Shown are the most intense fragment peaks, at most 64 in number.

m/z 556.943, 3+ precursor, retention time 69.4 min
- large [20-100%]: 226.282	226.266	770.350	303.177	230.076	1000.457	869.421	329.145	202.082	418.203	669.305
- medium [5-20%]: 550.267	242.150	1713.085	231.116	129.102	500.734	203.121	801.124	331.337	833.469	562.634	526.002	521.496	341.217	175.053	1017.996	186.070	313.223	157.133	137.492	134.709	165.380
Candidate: NDVGALVMVTGGHN(deam)AGR (confidence 99%)
Explained intensity: 54% | Bond coverage: 9 of 16 | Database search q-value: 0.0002 | Protein: 40S ribosomal protein S4 (CHLRE_06g308250v5, A8IMP6) | Position in protein: 175-191 | Species: Chlamydomonas reinhardtii | Observed mass: 1667.807 Da | Residues the ladder does not order: N1-D2, G4-L6, G11-H13, A15-R17
Fragment matches: 202.082 a2 | 203.121 VM-CO internal | 230.076 b2 | 231.116 VM internal | 242.150 GAL internal | 303.177 y3 | 329.145 b3 | 341.217 VGAL internal | 418.203 y4 | 500.734 y10++ | 550.267 y11++ | 669.305 y7 | 770.350 y8 | 869.421 y9 | 1000.457 y10

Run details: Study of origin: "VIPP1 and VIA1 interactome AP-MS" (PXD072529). Species in the dataset: Synechocystis sp. PCC 6803 and Chlamydomonas reinhardtii. Sample details: extract: co-immunoprecipitation eluate, in-gel trypsin digest. Cleavage enzyme: trypsin. The fragments were produced by HCD.